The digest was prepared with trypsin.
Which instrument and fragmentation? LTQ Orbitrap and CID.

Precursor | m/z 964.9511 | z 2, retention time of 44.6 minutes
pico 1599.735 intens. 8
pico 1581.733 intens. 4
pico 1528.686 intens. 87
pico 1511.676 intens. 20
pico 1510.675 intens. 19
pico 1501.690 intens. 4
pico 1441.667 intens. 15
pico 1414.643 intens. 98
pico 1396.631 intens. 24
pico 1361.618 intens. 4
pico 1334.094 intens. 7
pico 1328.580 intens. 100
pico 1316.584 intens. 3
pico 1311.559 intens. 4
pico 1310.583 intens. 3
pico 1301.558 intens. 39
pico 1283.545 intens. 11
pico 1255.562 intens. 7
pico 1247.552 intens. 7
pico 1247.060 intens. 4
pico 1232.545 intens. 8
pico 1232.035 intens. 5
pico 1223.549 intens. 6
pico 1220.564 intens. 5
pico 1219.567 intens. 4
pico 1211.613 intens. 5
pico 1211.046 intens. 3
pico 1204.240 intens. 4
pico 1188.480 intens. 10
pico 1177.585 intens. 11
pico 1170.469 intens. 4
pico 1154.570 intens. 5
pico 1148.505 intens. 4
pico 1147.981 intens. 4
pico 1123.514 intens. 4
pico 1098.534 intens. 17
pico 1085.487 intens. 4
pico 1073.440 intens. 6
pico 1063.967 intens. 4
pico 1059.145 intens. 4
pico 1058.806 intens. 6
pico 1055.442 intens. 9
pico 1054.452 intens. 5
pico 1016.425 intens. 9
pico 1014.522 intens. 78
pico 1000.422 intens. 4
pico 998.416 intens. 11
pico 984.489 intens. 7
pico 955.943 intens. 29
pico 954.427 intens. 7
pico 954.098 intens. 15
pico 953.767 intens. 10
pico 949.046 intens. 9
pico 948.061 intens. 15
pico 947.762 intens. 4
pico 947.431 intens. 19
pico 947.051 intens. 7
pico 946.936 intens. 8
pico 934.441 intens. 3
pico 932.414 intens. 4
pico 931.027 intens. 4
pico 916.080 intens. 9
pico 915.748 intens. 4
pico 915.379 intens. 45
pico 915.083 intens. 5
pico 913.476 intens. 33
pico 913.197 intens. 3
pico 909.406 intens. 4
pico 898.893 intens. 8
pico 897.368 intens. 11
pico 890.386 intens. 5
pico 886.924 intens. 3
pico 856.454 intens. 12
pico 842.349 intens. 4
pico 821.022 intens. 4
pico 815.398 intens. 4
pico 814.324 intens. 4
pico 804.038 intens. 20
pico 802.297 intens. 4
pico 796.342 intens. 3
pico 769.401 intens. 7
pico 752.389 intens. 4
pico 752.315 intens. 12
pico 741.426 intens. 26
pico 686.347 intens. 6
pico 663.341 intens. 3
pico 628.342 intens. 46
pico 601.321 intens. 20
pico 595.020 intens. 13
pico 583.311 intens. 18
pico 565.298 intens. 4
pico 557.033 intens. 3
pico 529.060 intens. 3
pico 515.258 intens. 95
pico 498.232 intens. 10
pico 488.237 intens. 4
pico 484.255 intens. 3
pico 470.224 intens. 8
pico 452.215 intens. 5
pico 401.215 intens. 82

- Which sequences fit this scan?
  1. ISEGTIC(triox)YTGDILNPER (prob. 90%)

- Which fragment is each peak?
  y3 = 401.215, b5-H2O = 470.224, b5 = 488.237, y4-NH3 = 498.232, y4 = 515.258, b6-H2O = 583.311, b6 = 601.321, y5 = 628.342, y6 = 741.426, b7 = 752.315, y7 = 856.454, b8-H2O = 897.368, y8 = 913.476, b8 = 915.379, precursor-H2O(2+) = 955.943, b9-H2O = 998.416, y9 = 1014.522, b9 = 1016.425, b10-H2O = 1055.442, b10 = 1073.440, b11-H2O = 1170.469, y10 = 1177.585, b11 = 1188.480, b12-H2O = 1283.545, b12 = 1301.558, y11-NH3 = 1311.559, y11 = 1328.580, b13-H2O = 1396.631, b13 = 1414.643, y12 = 1441.667, b14-H2O = 1510.675, b14-H2O M+1 = 1511.676, b14 = 1528.686, y14-H2O = 1581.733, y14 = 1599.735

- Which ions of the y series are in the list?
  y3, y4, y5, y6, y7, y8, y9, y10, y11, y12 and y14.

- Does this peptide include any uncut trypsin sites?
  None present.

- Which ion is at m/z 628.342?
  That peak, m/z 628.342, is y5: the last 5 residues (LNPER), charge 1+.